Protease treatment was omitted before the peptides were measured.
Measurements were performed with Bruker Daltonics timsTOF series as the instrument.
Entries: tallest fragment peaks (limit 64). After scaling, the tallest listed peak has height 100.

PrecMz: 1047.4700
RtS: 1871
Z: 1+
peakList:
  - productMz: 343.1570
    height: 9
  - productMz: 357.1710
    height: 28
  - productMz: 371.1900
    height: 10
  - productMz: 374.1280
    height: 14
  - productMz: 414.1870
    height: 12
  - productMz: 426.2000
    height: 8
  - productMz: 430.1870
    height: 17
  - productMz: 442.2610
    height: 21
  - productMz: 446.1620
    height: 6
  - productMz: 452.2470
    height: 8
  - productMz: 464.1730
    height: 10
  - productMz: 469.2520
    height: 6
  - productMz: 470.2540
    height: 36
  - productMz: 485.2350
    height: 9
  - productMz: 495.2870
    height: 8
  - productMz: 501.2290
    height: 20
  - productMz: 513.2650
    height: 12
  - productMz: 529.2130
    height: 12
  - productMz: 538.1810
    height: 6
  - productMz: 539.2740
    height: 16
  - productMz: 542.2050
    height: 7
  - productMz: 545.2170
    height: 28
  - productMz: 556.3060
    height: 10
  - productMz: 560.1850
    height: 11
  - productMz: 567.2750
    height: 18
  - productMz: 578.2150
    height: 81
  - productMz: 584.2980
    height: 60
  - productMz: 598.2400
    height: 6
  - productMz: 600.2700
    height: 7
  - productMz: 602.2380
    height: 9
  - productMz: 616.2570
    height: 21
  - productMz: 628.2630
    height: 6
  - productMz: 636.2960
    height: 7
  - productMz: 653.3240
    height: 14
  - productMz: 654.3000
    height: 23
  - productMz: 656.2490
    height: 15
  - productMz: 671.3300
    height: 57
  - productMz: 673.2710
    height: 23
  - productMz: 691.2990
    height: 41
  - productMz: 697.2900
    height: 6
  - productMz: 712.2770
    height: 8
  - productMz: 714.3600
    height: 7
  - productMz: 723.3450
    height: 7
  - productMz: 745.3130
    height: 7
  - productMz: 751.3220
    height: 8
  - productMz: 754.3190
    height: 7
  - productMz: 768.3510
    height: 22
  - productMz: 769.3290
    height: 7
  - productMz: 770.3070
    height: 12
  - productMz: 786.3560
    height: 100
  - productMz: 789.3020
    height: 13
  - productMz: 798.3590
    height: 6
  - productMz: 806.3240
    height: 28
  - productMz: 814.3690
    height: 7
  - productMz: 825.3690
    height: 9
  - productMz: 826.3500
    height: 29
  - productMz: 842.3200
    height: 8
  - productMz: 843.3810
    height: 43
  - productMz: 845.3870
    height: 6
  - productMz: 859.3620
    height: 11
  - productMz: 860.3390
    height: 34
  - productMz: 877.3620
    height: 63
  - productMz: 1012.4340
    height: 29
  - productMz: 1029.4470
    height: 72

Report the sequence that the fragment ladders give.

The precursor ion (m/z 1047.4700, charge 1+) has a neutral mass of 1046.463 Da.

y ladder as read from the C-terminus, with water plus a proton (19.018) as the base:
y? 464.1730: +445.1552 = a gap, not read here
y? 578.2150: +114.0420 = N
y? 691.2990: +113.0840 = L/I
y? 806.3240: +115.0250 = D
y? 877.3620: +71.0380 = A
The gap from the last y ion to the whole peptide (MH+) is 170.11, which corresponds to a gap, perhaps A + V, or G + L/I

The b series is read from the N-terminus and starts from a proton (1.007):
b? 357.1710: +356.1637 = a gap, not read here
b? 470.2540: +113.0830 = L/I
b? 584.2980: +114.0440 = N
b? 671.3300: +87.0320 = S
b? 786.3560: +115.0260 = D
b? 843.3810: +57.0250 = G
Subtract the last b ion from the whole peptide (MH+, less water): 186.08 = W

These steps get as far as {170.11}ADLNSDGW, leaving the gaps open. L = Leu or Ile.

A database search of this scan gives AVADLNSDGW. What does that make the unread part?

The gap of 170.11 is AV, calculated 170.106.
Peptide mass: 1046.467 Da (calculated).

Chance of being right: 99%
Annotated peaks:
- internal DLN, 343.16
- b4+, 357.17
- internal NSDG, 374.13
- internal DLNS, 430.19
- a5+, 442.26
- y4-H2O+, 446.16
- b5-H2O+, 452.25
- y4+, 464.17
- b5+, 470.25
- a6+, 556.31
- b6-NH3+, 567.28
- y5+, 578.22
- b6+, 584.30
- b7-H2O+, 653.32
- b7-NH3+, 654.30
- b7+, 671.33
- y6+, 691.30
- b8-H2O+, 768.35
- b8-NH3+, 769.33
- b8+, 786.36
- y7-NH3+, 789.30
- y7+, 806.32
- b9-H2O+, 825.37
- b9-NH3+, 826.35
- b9+, 843.38
- y8-NH3+, 860.34
- y8+, 877.36
- precursor-H2O+, 1029.45